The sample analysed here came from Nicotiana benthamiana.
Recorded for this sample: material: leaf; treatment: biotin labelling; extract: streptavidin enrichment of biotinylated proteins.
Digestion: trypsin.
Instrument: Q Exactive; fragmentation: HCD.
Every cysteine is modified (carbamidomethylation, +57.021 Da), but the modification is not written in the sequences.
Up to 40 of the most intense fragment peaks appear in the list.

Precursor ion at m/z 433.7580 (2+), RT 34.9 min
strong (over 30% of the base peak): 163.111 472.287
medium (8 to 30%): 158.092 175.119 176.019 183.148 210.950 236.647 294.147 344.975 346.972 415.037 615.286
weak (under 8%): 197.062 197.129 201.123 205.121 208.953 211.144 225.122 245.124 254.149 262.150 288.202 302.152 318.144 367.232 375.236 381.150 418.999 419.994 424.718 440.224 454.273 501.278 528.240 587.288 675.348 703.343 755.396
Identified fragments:
y1: 175.119
y2: 262.150
y3: 375.236
y4: 472.287
y4^2: 236.647
b2: 225.122
y1-17: 158.092
y2-17: 245.124
y4-18: 454.273
a2: 197.129
a3: 254.149
int. LP-28: 183.148
int. IS: 201.123
int. LP: 211.144
First choice: (pyro)-QLGLPISR
Certainty: very high, 99%
Elemental formula: C39H67N11O11; Mass error: -0.8 ppm; Intensity explained: 44%